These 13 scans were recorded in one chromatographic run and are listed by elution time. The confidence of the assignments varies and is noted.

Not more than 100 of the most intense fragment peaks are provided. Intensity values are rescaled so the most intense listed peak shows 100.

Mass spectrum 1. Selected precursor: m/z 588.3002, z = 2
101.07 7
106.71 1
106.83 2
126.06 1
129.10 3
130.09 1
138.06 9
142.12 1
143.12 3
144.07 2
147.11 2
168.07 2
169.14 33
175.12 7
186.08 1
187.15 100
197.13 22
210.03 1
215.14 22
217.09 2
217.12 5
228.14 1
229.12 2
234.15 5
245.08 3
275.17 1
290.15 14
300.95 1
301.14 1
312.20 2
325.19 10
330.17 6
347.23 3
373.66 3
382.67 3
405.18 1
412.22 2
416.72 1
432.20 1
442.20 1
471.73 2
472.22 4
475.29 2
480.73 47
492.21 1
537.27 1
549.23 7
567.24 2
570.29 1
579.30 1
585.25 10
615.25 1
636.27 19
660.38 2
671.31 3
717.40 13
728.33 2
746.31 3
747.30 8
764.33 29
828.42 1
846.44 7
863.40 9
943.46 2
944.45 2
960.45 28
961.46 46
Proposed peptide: TLPVQSGSDDR isolated at M+1 (prob. 99%)
Ion assignments: 101.07 is Imm-Q, 175.12 is y1, 187.15 is a2, 197.13 is b2-H2O, 215.14 is b2, 228.14 is int VQ, 290.15 is y2, 312.20 is b3, 325.19 is int PVQ, 373.66 is y7-H2O(2+), 382.67 is y7(2+), 405.18 is y3, 412.22 is int PVQS, 432.20 is y8(2+), 471.73 is y9-H2O(2+), 472.22 is y9-NH3(2+), 480.73 is y9(2+), 492.21 is y4, 537.27 is y10(2+), 549.23 is y5, 636.27 is y6, 746.31 is y7-H2O, 747.30 is y7-NH3, 764.33 is y7, 863.40 is y8, 960.45 is y9

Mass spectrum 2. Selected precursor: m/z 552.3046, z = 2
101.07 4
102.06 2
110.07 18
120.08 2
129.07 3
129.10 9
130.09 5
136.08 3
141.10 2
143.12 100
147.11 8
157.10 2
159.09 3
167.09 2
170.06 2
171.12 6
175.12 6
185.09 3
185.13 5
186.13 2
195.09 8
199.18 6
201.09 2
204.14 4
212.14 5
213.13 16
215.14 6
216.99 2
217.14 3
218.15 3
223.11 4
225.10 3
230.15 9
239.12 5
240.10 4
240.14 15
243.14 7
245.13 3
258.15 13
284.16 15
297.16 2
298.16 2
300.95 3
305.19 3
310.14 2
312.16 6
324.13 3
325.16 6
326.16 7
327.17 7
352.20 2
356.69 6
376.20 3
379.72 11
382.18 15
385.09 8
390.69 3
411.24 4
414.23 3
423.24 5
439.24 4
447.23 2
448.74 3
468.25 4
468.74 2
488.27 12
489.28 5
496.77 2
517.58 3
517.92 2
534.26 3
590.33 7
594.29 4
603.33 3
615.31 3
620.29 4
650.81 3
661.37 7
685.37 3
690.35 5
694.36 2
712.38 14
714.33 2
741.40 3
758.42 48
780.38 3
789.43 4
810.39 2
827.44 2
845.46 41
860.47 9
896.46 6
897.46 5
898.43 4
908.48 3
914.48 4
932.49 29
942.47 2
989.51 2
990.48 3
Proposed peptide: IEASVNVTNR isolated at M+1 (prob. 75%)
Ion assignments: 102.06 is Imm-E, 175.12 is y1, 215.14 is a2, 243.14 is b2, 489.28 is y4, 603.33 is y5, 685.37 is y6-NH3, 789.43 is y7, 860.47 is y8, 989.51 is y9

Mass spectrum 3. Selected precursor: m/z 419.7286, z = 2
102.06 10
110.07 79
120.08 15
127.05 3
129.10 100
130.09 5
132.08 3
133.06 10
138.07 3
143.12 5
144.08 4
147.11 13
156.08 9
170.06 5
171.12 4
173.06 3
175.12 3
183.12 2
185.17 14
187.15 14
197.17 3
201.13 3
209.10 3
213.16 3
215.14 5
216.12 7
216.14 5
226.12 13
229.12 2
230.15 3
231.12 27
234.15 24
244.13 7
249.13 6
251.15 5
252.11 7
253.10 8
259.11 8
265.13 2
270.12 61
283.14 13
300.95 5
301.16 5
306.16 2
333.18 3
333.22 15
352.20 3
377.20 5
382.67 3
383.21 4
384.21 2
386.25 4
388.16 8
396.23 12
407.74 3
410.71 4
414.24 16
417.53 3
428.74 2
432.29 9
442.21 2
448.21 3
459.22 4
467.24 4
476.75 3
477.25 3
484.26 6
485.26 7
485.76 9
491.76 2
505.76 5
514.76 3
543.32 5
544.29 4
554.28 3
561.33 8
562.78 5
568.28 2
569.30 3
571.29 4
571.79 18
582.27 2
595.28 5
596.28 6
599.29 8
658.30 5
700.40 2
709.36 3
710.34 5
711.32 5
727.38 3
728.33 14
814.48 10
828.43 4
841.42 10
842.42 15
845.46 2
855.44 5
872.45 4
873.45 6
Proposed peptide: EFEVVSK isolated at M+1 (prob. 90%)
Protein match: UvrABC system protein B (uvrB, A0AB35FXK9)
Location: 9-15
Ion assignments: 102.06 is a1, 120.08 is Imm-F, 129.10 is y1-H2O, 130.09 is y1-NH3, 147.11 is y1, 216.14 is y2-H2O, 234.15 is y2, 249.13 is a2, 259.11 is b2-H2O, 333.22 is y3, 388.16 is b3-H2O, 410.71 is prec-NH3(2+), 432.29 is y4, 561.33 is y5

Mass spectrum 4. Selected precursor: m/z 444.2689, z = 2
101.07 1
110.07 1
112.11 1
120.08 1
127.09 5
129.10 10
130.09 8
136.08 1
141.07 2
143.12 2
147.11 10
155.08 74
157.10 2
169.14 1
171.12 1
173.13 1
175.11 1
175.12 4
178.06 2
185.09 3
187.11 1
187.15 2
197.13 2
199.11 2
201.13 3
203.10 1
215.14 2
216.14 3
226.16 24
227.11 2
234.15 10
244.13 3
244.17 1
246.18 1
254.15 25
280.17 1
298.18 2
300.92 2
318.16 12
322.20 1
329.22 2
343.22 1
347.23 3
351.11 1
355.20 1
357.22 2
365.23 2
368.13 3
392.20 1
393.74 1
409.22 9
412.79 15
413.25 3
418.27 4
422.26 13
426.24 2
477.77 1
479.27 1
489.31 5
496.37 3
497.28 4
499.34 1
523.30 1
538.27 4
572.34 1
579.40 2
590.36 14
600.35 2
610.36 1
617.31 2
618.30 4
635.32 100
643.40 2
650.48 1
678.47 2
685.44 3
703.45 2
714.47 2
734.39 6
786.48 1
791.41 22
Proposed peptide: TT(-18.01)LTAAISK (prob. 75%); else T(-18.01)TLTAAISK (prob. 10%)
Ion assignments (best match): 129.10 is y1-H2O, 130.09 is y1-NH3, 147.11 is y1, 157.10 is a2, 185.09 is b2, 201.13 is y4-NH3(2+), 216.14 is y2-H2O, 234.15 is y2, 280.17 is b3-H2O, 298.18 is b3, 329.22 is y3-H2O, 343.22 is y7-H2O(2+), 347.23 is y3, 393.74 is y8(2+), 418.27 is y4, 489.31 is y5, 523.30 is b6-H2O, 572.34 is y6-H2O, 590.36 is y6, 685.44 is y7-H2O, 703.45 is y7, 786.48 is y8

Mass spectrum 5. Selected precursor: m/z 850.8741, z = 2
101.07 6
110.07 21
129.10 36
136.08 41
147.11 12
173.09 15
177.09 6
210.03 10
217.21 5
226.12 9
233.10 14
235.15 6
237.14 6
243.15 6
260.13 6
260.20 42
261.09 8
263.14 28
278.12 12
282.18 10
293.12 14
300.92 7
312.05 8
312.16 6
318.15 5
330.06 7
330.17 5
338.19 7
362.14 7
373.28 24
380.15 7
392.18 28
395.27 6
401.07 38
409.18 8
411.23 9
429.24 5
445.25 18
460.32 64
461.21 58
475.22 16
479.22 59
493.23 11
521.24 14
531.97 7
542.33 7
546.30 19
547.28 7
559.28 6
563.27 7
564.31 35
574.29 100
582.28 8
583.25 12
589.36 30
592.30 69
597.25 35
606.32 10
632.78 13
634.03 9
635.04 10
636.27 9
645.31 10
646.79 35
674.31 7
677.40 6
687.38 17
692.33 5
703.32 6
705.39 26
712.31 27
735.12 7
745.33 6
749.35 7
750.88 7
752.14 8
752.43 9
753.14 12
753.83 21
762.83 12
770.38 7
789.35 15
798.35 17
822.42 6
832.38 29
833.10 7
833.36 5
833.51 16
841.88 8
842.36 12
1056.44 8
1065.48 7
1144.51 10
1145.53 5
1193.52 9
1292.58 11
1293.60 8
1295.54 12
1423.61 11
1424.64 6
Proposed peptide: YNKDDGSFEHVMTAS (prob. 99%)
Mass error: +11.1 ppm
Protein match: Lactonase family protein (KII88_00795, A0AB35FXC4)
Location: 217-231
Ion assignments: 110.07 is Imm-H, 136.08 is Imm-Y, 177.09 is y2, 260.13 is y3-H2O, 261.09 is b2-NH3, 278.12 is b2, 409.18 is y4, 521.24 is b4, 597.25 is b10(2+), 636.27 is b5, 645.31 is y6, 646.79 is b11(2+), 703.32 is y13-H2O(2+), 712.31 is b12(2+), 753.83 is b13-H2O(2+), 762.83 is b13(2+), 789.35 is b14-H2O(2+), 798.35 is b14(2+), 841.88 is prec-H2O(2+), 842.36 is prec-NH3(2+), 1056.44 is b9, 1065.48 is y10, 1193.52 is b10, 1292.58 is b11, 1295.54 is y12, 1423.61 is b12

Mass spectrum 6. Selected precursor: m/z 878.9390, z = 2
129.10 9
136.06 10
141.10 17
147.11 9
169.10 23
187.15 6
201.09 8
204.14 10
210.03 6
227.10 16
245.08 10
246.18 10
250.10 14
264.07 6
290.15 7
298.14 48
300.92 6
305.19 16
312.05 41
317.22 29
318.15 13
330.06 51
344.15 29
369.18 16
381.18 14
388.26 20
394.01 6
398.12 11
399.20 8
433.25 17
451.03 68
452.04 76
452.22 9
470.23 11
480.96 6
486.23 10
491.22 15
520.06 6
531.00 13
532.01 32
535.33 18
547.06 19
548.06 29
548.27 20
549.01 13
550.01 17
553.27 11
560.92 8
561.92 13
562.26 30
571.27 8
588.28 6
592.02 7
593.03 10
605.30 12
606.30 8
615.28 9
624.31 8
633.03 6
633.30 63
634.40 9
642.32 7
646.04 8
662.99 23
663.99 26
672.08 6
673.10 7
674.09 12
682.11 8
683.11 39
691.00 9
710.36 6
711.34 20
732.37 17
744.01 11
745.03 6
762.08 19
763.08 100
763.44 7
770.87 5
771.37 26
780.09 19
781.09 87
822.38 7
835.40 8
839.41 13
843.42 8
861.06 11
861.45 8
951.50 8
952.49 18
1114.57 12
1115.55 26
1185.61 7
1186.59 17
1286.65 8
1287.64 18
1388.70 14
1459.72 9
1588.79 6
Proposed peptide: APEATTAYLQYN(+0.98)QTGK (prob. 99%)
Mass error: +18.1 ppm
Ion assignments: 129.10 is y1-H2O, 141.10 is a2, 147.11 is y1, 169.10 is b2, 204.14 is y2, 298.14 is b3, 305.19 is y3, 369.18 is b4, 399.20 is int PEAT, 433.25 is y4, 452.22 is b5-H2O, 470.23 is b5, 548.27 is y5, 553.27 is b6-H2O, 571.27 is b6, 624.31 is b7-H2O, 642.32 is b7, 711.34 is y6, 822.38 is y7-NH3, 839.41 is y7, 843.42 is y15(2+), 952.49 is y8, 1115.55 is y9, 1186.59 is y10, 1287.64 is y11, 1388.70 is y12, 1459.72 is y13, 1588.79 is y14

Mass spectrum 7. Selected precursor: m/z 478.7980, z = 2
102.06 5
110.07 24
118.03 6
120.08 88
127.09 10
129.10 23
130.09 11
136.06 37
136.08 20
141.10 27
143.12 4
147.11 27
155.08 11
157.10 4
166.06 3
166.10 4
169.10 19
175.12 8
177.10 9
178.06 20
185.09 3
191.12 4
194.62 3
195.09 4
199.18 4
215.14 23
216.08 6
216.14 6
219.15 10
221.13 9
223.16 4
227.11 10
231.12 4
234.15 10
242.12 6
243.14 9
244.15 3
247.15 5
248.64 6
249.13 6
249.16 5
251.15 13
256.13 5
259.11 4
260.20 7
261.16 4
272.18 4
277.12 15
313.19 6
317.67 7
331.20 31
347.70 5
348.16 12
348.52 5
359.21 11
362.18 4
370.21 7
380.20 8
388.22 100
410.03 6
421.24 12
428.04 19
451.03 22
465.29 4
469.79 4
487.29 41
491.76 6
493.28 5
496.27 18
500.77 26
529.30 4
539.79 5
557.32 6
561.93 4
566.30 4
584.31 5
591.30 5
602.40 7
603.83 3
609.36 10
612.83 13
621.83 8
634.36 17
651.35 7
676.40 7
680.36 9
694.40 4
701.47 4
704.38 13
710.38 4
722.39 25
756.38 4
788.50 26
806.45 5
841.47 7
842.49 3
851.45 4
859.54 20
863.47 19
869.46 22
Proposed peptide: PASVTQIIK (prob. 90%)
Mass error: +11.7 ppm
Ion assignments: 129.10 is y1-H2O, 130.09 is y1-NH3, 141.10 is a2, 147.11 is y1, 169.10 is b2, 256.13 is b3, 260.20 is y2, 469.79 is prec-H2O(2+), 566.30 is b6-H2O, 584.31 is b6, 602.40 is y5, 701.47 is y6, 788.50 is y7, 859.54 is y8

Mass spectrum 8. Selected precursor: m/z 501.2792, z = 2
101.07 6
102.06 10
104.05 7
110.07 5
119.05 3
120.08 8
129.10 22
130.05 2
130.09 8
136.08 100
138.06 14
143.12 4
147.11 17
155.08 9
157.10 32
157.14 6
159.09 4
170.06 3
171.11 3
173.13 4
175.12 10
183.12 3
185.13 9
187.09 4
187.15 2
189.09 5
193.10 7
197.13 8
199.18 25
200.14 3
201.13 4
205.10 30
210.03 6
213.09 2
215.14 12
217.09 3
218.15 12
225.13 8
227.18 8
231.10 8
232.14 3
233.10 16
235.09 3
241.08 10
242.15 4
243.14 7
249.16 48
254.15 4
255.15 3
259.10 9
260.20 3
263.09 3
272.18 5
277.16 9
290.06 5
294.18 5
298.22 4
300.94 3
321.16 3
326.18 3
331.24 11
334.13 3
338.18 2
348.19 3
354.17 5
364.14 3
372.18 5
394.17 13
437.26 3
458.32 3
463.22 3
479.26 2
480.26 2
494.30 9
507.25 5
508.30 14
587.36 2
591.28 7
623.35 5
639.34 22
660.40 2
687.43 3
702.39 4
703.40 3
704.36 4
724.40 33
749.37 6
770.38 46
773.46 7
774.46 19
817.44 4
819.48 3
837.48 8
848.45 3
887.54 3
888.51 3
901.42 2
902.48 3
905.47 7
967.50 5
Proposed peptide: YLTEYLAK isolated at M+1 (prob. 99%)
Protein match: M20/M25/M40 family metallo-hydrolase (KII88_09375, A0AB35G1Q2)
Location: 149-156
Ion assignments: 102.06 is Imm-E, 129.10 is y1-H2O, 130.09 is y1-NH3, 136.08 is Imm-Y, 147.11 is y1, 200.14 is y2-H2O, 201.13 is y2-NH3, 218.15 is y2, 249.16 is a2, 277.16 is b2, 331.24 is y3, 348.19 is int YLA, 394.17 is int TEY, 479.26 is a4, 494.30 is y4, 507.25 is b4, 623.35 is y5, 724.40 is y6, 819.48 is y7-H2O, 837.48 is y7

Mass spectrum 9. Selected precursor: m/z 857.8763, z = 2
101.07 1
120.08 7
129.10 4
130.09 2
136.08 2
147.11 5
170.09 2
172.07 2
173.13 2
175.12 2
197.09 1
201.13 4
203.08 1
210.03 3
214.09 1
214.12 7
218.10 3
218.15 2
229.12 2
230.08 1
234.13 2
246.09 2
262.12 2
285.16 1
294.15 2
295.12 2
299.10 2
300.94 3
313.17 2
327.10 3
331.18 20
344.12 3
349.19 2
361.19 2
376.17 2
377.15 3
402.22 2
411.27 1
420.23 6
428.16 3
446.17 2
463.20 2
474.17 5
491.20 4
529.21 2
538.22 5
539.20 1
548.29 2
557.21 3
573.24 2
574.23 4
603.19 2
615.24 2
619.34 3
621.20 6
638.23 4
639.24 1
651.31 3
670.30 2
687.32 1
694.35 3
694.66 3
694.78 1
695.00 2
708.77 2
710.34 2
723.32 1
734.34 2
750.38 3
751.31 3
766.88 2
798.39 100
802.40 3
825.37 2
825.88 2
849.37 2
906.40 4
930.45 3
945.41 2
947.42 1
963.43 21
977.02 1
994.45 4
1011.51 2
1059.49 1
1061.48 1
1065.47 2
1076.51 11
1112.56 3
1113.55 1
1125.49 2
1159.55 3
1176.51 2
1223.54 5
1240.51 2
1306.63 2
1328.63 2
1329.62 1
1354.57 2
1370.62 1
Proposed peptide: VNFNDMN(+0.98)EVIDEM(+15.99)K (prob. 85%)
Mass error: +9.0 ppm
Ion assignments: 120.08 is Imm-F, 129.10 is y1-H2O, 130.09 is y1-NH3, 147.11 is y1, 197.09 is b2-NH3, 214.12 is b2, 294.15 is y2, 361.19 is b3, 538.22 is y4, 573.24 is b5-NH3, 651.31 is y5, 750.38 is y6, 825.88 is prec-CH4SO(2+), 849.37 is prec-NH3(2+), 930.45 is y8-CH4SO, 994.45 is y8, 1125.49 is y9, 1240.51 is y10, 1354.57 is y11

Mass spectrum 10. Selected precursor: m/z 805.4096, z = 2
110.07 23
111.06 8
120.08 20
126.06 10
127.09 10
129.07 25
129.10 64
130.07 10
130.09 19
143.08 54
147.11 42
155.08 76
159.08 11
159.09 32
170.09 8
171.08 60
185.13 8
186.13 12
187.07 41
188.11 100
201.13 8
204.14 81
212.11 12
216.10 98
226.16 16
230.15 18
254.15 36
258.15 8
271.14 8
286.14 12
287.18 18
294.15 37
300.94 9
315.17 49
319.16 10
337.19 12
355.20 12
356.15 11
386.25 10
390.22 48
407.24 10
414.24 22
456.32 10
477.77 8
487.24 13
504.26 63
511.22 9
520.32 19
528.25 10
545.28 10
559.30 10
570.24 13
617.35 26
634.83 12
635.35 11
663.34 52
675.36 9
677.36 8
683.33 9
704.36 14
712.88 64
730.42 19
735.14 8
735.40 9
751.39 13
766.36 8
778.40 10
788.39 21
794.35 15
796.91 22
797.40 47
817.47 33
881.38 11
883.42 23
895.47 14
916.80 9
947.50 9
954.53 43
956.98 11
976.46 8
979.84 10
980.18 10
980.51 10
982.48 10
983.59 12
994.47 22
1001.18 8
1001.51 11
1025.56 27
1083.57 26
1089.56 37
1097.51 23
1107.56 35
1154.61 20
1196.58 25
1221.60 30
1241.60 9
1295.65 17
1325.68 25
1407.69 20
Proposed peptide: SGAVVVDVGMNYVN(+0.98)GK (prob. 98%)
Mass error: +14.2 ppm
Ion assignments: 129.10 is y1-H2O, 130.09 is y1-NH3, 147.11 is y1, 186.13 is y2-H2O, 188.11 is a3, 204.14 is y2, 216.10 is b3, 287.18 is a4, 315.17 is b4, 319.16 is y3, 386.25 is a5, 414.24 is b5, 883.42 is y8, 982.48 is y9, 1097.51 is y10, 1196.58 is y11, 1295.65 is y12

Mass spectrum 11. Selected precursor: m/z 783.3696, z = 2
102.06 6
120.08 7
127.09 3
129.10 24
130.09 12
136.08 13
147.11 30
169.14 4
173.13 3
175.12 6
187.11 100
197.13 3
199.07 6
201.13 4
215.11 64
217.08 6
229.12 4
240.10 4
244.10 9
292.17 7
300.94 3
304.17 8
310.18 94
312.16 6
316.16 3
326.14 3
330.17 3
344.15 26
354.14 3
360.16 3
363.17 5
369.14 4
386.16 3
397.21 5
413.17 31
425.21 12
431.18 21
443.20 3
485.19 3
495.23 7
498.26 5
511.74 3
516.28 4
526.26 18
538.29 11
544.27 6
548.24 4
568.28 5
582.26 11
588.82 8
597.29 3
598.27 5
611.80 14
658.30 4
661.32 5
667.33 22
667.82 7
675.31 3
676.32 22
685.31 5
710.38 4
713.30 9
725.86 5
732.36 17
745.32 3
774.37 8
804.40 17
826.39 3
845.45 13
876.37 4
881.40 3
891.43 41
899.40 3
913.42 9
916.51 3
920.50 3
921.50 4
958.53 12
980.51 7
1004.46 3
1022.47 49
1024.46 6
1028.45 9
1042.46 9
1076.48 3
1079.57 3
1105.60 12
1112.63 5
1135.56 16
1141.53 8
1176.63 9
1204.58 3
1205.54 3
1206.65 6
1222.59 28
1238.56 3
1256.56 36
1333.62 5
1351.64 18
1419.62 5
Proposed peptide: DVESLMSHELDYK (prob. 99%)
Mass error: +10.7 ppm
Protein match: Zinc-dependent alcohol dehydrogenase family protein (KII88_01880, A0AB35FY11)
Location: 301-313
Ion assignments: 102.06 is Imm-E, 129.10 is y1-H2O, 130.09 is y1-NH3, 136.08 is Imm-Y, 147.11 is y1, 173.13 is int SL-CO, 187.11 is a2, 199.07 is int ES-H2O, 201.13 is int SL, 215.11 is b2, 217.08 is int ES, 229.12 is int VE, 292.17 is y2-H2O, 310.18 is y2, 312.16 is int ESL-H2O, 316.16 is a3, 326.14 is b3-H2O, 330.17 is int ESL, 344.15 is b3, 354.14 is int SHE, 413.17 is b4-H2O, 425.21 is y3, 431.18 is b4, 485.19 is int MSHE, 495.23 is int HELD, 511.74 is y8(2+), 516.28 is a5, 526.26 is b5-H2O, 538.29 is y4, 544.27 is b5, 568.28 is y9(2+), 611.80 is y10(2+), 675.31 is b6, 676.32 is y11(2+), 725.86 is y12(2+), 774.37 is prec-H2O(2+), 804.40 is y6, 881.40 is b8-H2O, 891.43 is y7, 899.40 is b8, 1004.46 is y8-H2O, 1022.47 is y8, 1028.45 is b9, 1135.56 is y9, 1141.53 is b10, 1204.58 is y10-H2O, 1222.59 is y10, 1238.56 is b11-H2O, 1256.56 is b11, 1333.62 is y11-H2O, 1351.64 is y11, 1419.62 is b12

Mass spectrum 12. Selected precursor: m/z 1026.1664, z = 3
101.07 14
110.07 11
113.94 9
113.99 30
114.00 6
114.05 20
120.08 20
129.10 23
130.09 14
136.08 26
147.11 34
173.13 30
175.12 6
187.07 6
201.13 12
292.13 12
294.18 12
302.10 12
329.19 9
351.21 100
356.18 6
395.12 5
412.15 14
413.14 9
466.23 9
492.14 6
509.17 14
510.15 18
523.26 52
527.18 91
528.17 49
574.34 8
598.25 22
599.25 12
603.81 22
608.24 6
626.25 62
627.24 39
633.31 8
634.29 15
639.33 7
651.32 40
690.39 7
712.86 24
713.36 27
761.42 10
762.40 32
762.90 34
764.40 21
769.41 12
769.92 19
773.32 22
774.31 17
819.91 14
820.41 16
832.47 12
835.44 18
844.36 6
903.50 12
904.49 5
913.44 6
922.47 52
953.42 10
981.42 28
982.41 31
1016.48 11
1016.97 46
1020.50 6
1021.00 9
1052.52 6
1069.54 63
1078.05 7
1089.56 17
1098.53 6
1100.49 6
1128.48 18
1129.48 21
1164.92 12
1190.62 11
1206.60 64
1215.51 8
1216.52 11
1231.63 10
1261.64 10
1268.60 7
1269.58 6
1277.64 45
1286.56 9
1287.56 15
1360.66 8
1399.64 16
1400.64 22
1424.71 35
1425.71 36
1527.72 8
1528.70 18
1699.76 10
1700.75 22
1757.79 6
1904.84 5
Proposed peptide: IPHFYYNYYVYQYATGEAAATTLAER isolated at M+1 (prob. 70%); else IPHFYYNYYVYQ(+0.98)YATGEAAATTLAER (prob. 20%)
Ion assignments (best match): 101.07 is Imm-Q, 110.07 is Imm-H, 120.08 is Imm-F, 136.08 is Imm-Y, 175.12 is y1, 690.39 is y6, 712.86 is y14(2+), 713.36 is y14(2+)+i, 761.42 is y7, 832.47 is y8, 903.50 is y9, 1089.56 is y11, 1098.53 is b8, 1190.62 is y12, 1261.64 is y13, 1360.66 is b10, 1424.71 is y14, 1425.71 is y14+i

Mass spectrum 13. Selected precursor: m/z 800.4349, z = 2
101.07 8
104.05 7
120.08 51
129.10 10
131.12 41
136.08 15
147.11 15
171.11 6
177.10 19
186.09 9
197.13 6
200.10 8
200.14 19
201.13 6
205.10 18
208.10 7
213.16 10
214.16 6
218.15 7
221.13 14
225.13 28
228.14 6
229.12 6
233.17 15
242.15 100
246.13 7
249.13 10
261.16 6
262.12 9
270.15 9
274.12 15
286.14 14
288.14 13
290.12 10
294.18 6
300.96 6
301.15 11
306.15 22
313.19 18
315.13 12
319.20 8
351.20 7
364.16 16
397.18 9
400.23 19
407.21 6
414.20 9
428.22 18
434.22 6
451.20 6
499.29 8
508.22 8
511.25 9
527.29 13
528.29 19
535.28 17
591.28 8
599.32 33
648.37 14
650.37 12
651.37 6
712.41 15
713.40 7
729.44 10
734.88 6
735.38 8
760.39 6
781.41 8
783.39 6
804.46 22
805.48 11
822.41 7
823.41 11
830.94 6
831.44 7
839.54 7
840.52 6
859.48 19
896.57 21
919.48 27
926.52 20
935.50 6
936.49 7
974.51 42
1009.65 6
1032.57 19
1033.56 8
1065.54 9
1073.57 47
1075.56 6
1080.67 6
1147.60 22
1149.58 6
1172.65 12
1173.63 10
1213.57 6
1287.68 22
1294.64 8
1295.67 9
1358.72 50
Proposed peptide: LQADVVDFLAQVN(-17.03)GK (prob. 70%)
Ion assignments: 101.07 is Imm-Q, 120.08 is Imm-F, 129.10 is y1-H2O, 147.11 is y1, 200.10 is int QA, 200.14 is int QV-CO, 214.16 is a2, 225.13 is b2-NH3, 228.14 is int QV, 242.15 is b2, 286.14 is int ADV, 301.15 is y3, 313.19 is b3, 315.13 is int QAD, 400.23 is y4, 414.20 is int QADV, 428.22 is b4, 499.29 is a5, 511.25 is y5-NH3, 527.29 is b5, 528.29 is y10-H2O(2+), 599.32 is y6, 712.41 is y7, 734.88 is y14-H2O(2+), 735.38 is y14-NH3(2+), 859.48 is y8, 974.51 is y9, 1073.57 is y10, 1172.65 is y11, 1287.68 is y12, 1358.72 is y13

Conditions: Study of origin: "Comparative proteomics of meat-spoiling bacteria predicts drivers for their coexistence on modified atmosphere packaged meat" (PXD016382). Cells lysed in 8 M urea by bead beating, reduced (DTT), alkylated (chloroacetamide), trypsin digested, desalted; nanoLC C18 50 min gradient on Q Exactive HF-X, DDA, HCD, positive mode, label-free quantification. Sample details: material: bacterial cells; medium: meat simulation medium; time: exponential growth phase. The sample was digested using trypsin. Tandem mass spectra were obtained on Q Exactive HF-X by means of HCD fragmentation.